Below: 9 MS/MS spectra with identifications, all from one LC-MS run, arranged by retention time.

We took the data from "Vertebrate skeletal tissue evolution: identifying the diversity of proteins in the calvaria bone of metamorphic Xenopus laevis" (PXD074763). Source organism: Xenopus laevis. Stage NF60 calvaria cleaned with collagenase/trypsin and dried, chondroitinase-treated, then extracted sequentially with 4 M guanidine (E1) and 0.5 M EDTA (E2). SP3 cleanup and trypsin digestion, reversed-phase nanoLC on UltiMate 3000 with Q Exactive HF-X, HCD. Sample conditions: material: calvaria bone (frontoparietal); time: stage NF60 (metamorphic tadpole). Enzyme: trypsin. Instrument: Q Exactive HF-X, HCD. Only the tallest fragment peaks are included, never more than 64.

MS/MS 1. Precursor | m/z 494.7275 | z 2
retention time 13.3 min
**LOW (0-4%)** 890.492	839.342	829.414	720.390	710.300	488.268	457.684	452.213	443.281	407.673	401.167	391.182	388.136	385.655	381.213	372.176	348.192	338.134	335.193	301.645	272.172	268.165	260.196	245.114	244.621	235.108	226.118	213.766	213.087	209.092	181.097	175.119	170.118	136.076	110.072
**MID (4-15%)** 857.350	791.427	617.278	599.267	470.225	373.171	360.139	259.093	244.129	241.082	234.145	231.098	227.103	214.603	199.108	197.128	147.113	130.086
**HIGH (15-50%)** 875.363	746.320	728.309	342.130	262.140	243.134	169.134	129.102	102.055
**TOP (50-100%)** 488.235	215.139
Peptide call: LEEEPEDK (confident, 99%)
Formula: C41H65N9O19; Precursor mass error: +0.8 ppm; Residues whose order the peaks leave open: none
Identified fragments: 147.113 = y1 +K | 262.140 = y2 +D | 391.182 = y3 +E | 488.235 = y4 +P | 244.621 = y4(2+) | 617.278 = y5 +E | 746.320 = y6 +E | 875.363 = y7 +E | 243.134 = b2 +LE | 372.176 = b3 +E | 129.102 = y1-H2O | 130.086 = y1-NH3 | 244.129 = y2-H2O | 245.114 = y2-NH3 | 373.171 = y3-H2O | 470.225 = y4-H2O | 599.267 = y5-H2O | 728.309 = y6-H2O | 857.350 = y7-H2O | 215.139 = a2 | 199.108 = internal-EP-CO | 209.092 = internal-EP-H2O | 227.103 = internal-EP | 231.098 = internal-EE-CO | 241.082 = internal-EE-H2O | 259.093 = internal-EE | 342.130 = internal-PED | 388.136 = internal-EEE | 102.055 = E immonium

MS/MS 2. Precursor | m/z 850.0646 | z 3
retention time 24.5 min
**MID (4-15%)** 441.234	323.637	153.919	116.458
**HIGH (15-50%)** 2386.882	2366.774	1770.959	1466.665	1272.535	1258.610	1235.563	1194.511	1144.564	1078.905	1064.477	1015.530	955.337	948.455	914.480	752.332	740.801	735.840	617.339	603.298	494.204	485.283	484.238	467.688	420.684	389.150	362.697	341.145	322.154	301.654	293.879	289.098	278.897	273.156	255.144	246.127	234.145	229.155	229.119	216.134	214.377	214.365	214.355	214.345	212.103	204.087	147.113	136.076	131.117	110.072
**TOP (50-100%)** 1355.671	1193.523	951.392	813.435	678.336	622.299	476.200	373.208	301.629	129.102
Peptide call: TPNHDGSNQIEPNETTPLTEPEK (confident, 99%)
Formula: C106H166N30O43; Precursor mass error: -0.2 ppm; Residues whose order the peaks leave open: T1-Q9, P17-L18, T19-E20, P21-E22
Identified fragments: 147.113 = y1 +K | 373.208 = y3 +PE | 603.298 = y5 +TE | 813.435 = y7 +PL | 914.480 = y8 +T | 1015.530 = y9 +T | 1144.564 = y10 +E | 1258.610 = y11 +N | 1355.671 = y12 +P | 678.336 = y12(2+) | 951.392 = b9 | 476.200 = b9(2+) | 1064.477 = b10 +I | 1193.523 = b11 +E | 129.102 = y1-H2O | 484.238 = y4-H2O | 467.688 = b9-NH3(2+) | 341.145 = internal-EPN | 441.234 = internal-PLTE | 110.072 = H immonium

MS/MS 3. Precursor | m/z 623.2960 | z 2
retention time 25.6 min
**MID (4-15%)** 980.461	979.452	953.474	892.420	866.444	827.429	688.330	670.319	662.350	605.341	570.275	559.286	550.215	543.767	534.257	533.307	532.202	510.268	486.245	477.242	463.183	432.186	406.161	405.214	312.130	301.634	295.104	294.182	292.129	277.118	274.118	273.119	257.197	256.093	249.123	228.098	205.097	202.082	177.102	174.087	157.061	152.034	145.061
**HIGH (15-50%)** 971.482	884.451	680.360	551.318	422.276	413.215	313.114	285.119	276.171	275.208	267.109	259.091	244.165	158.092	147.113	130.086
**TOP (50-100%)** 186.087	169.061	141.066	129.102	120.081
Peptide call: EELDEIASDPK (probable, 90%)
Formula: C52H84N12O23; Precursor mass error: +0.2 ppm; Residues whose order the peaks leave open: L3-D9
Identified fragments: 147.113 = y1 +K | 244.165 = y2 +P | 259.091 = b2 +EE | 129.102 = y1-H2O | 130.086 = y1-NH3

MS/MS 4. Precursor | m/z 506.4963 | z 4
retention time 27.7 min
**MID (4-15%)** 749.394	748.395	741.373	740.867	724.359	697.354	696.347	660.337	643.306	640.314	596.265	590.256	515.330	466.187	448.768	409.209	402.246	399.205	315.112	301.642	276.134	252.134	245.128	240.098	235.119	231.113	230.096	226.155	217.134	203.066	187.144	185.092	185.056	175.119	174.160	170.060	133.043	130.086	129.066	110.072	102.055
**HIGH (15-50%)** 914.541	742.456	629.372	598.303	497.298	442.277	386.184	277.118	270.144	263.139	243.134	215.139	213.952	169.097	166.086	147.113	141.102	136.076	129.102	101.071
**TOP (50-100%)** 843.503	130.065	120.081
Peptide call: C[Carbamidomethyl]PWVSPTPAENC[Carbamidomethyl]PVRPR (probable, 90%)
Formula: C87H135N27O25S2; Precursor mass error: -0.1 ppm; Residues whose order the peaks leave open: C1-V4, P6-T7, P8-P16
Identified fragments: 175.119 = y1 +R | 598.303 = y10(2+) | 399.205 = y10(3+) | 697.354 = y12(2+) +PT | 740.867 = y13(2+) +S | 640.314 = y11-NH3(2+) | 133.043 = a1 | 230.096 = a2 | 102.055 = E immonium | 741.373 = y13(2+)+i

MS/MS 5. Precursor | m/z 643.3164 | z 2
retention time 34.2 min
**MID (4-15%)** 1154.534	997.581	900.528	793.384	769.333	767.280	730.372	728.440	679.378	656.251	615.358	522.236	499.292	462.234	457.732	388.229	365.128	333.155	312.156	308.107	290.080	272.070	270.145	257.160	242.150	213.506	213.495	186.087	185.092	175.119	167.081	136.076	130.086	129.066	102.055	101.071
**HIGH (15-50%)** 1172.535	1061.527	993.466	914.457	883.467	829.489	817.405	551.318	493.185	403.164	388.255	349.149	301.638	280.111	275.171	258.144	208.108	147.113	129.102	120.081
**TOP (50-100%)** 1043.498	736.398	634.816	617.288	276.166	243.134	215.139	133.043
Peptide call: IEC[Carbamidomethyl]FGQYLQK (confident, 99%)
Formula: C58H88N14O17S; Precursor mass error: +0.8 ppm; Residues whose order the peaks leave open: none
Identified fragments: 147.113 = y1 +K | 275.171 = y2 +Q | 388.255 = y3 +L | 551.318 = y4 +Y | 679.378 = y5 +Q | 736.398 = y6 +G | 883.467 = y7 +F | 1043.498 = y8 +C[Carbamidomethyl] | 1172.535 = y9 +E | 243.134 = b2 +IE | 403.164 = b3 +C[Carbamidomethyl] | 129.102 = y1-H2O | 130.086 = y1-NH3 | 257.160 = y2-H2O | 258.144 = y2-NH3 | 1154.534 = y9-H2O | 215.139 = a2 | 186.087 = internal-GQ | 242.150 = internal-LQ | 272.070 = internal-EC[Carbamidomethyl]-H2O | 280.111 = internal-C[Carbamidomethyl]F-CO | 290.080 = internal-EC[Carbamidomethyl] | 308.107 = internal-C[Carbamidomethyl]F | 333.155 = internal-FGQ | 349.149 = internal-GQY | 365.128 = internal-C[Carbamidomethyl]FG | 462.234 = internal-GQYL | 493.185 = internal-C[Carbamidomethyl]FGQ | 101.071 = Q immonium | 102.055 = E immonium | 120.081 = F immonium | 133.043 = C(cam) immonium | 136.076 = Y immonium
Likely interfering peptide: QPFPSLPEDTR/2 at m/z 643.82, with 175.119 = y1 | 276.166 = y2 | 617.288 = y5 | 730.372 = y6 | 817.405 = y7 | 914.457 = y8 | 1061.527 = y9

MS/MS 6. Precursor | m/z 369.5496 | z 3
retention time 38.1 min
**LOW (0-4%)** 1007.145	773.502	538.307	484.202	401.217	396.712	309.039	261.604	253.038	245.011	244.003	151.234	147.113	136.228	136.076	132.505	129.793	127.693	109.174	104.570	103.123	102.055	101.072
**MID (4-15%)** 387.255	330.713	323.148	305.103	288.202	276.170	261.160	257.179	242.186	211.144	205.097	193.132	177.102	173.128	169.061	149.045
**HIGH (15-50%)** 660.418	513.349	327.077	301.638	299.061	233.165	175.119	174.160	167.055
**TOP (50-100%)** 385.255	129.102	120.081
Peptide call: EGFIFKPLR (confident, 99%)
Formula: C54H83N13O12; Precursor mass error: -1.3 ppm; Residues whose order the peaks leave open: E1-F3
Identified fragments: 175.119 = y1 +R | 288.202 = y2 +L | 385.255 = y3 +P | 193.132 = y3(2+) | 513.349 = y4 +K | 257.179 = y4(2+) | 660.418 = y5 +F | 330.713 = y5(2+) | 773.502 = y6 +I | 387.255 = y6(2+) | 169.061 = b2-H2O | 401.217 = b7-H2O(2+) | 102.055 = a1 | 120.081 = F immonium

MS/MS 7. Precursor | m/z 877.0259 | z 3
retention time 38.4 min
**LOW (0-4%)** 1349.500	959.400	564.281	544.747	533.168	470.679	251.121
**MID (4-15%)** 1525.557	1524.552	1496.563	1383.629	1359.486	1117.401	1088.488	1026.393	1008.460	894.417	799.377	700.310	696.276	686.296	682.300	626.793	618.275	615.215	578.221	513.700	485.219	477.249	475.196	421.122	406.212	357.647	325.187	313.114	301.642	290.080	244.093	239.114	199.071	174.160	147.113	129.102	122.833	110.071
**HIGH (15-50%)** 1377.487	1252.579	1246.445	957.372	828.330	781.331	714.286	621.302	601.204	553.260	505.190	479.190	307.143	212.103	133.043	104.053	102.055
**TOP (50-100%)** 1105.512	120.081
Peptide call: HTC[Carbamidomethyl]SDINEC[Carbamidomethyl]EMFPNIC[Carbamidomethyl]GSAVC[Carbamidomethyl]K (confident, 99%)
Formula: C105H165N31O38S5; Precursor mass error: +0.9 ppm; Residues whose order the peaks leave open: H1-T2, C3-D5
Identified fragments: 147.113 = y1 +K | 307.143 = y2 +C[Carbamidomethyl] | 406.212 = y3 +V | 477.249 = y4 +A | 564.281 = y5 +S | 621.302 = y6 +G | 781.331 = y7 +C[Carbamidomethyl] | 894.417 = y8 +I | 1008.460 = y9 +N | 1105.512 = y10 +P | 553.260 = y10(2+) | 1252.579 = y11 +F | 626.793 = y11(2+) | 1383.629 = y12 +M | 239.114 = b2 +HT | 601.204 = b5 +C[Carbamidomethyl]SD | 714.286 = b6 +I | 357.647 = b6(2+) | 828.330 = b7 +N | 957.372 = b8 +E | 479.190 = b8(2+) | 1117.401 = b9 +C[Carbamidomethyl] | 1246.445 = b10 +E | 1377.487 = b11 +M | 1524.552 = b12 +F | 129.102 = y1-H2O | 1088.488 = y10-NH3 | 544.747 = y10-NH3(2+) | 618.275 = y11-NH3(2+) | 696.276 = b6-H2O | 470.679 = b8-NH3(2+) | 615.215 = b10-NH3(2+) | 1359.486 = b11-H2O | 686.296 = a6 | 1496.563 = a12 | 212.103 = internal-PN | 244.093 = internal-NE | 290.080 = internal-EC[Carbamidomethyl] | 325.187 = internal-PNI | 421.122 = internal-C[Carbamidomethyl]EM | 485.219 = internal-PNIC[Carbamidomethyl] | 533.168 = internal-NEC[Carbamidomethyl]E | 102.055 = E immonium | 104.053 = M immonium | 110.071 = H immonium | 120.081 = F immonium | 133.043 = C(cam) immonium | 1525.557 = b12+i

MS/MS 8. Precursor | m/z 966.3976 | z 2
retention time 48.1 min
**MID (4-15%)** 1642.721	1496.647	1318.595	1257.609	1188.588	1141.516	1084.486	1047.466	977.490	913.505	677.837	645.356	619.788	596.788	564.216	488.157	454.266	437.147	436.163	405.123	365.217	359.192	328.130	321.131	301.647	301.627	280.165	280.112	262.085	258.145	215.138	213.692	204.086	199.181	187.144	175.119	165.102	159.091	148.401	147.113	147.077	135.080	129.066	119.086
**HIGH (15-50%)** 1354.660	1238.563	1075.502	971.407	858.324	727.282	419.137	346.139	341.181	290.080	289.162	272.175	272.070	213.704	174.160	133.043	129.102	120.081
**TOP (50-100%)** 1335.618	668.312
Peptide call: EC[Carbamidomethyl]FC[Carbamidomethyl]PPGLIMYC[Carbamidomethyl]DNR (confident, 99%)
Formula: C81H122N22O25S4; Precursor mass error: -1.4 ppm; Residues whose order the peaks leave open: E1-C2, C12-D13
Identified fragments: 175.119 = y1 +R | 289.162 = y2 +N | 564.216 = y4 +C[Carbamidomethyl]D | 727.282 = y5 +Y | 858.324 = y6 +M | 971.407 = y7 +I | 1084.486 = y8 +L | 1141.516 = y9 +G | 1238.563 = y10 +P | 619.788 = y10(2+) | 1335.618 = y11 +P | 668.312 = y11(2+) | 1642.721 = y13 +FC[Carbamidomethyl] | 290.080 = b2 +EC[Carbamidomethyl] | 437.147 = b3 +F | 1318.595 = y11-NH3 | 272.070 = b2-H2O | 419.137 = b3-H2O | 262.085 = a2 | 365.217 = internal-PPGL | 120.081 = F immonium | 133.043 = C(cam) immonium

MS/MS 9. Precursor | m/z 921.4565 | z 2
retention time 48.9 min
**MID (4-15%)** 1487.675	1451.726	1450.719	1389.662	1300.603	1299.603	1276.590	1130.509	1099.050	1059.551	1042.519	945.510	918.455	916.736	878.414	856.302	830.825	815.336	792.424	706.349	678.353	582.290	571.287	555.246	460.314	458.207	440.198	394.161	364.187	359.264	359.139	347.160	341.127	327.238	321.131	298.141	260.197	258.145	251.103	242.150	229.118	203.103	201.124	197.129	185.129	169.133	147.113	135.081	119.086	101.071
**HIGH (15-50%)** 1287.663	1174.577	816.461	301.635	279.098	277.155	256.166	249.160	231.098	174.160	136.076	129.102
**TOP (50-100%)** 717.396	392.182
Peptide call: YDIYLDNEVPC[Carbamidomethyl]TVLK (confident, 99%)
Formula: C83H128N18O27S; Precursor mass error: +3.7 ppm; Residues whose order the peaks leave open: Y1-D2, P10-C11
Identified fragments: 147.113 = y1 +K | 260.197 = y2 +L | 359.264 = y3 +V | 460.314 = y4 +T | 717.396 = y6 +PC[Carbamidomethyl] | 816.461 = y7 +V | 945.510 = y8 +E | 1059.551 = y9 +N | 1174.577 = y10 +D | 1287.663 = y11 +L | 1450.719 = y12 +Y | 279.098 = b2 +YD | 392.182 = b3 +I | 555.246 = b4 +Y | 129.102 = y1-H2O | 1042.519 = y9-NH3 | 251.103 = a2 | 364.187 = a3 | 169.133 = internal-VP-CO | 197.129 = internal-VP | 201.124 = internal-TV | 229.118 = internal-DI | 249.160 = internal-IY-CO | 277.155 = internal-IY | 341.127 = internal-PC[Carbamidomethyl]T-H2O | 359.139 = internal-PC[Carbamidomethyl]T | 458.207 = internal-VPC[Carbamidomethyl]T | 571.287 = internal-PC[Carbamidomethyl]TVL | 136.076 = Y immonium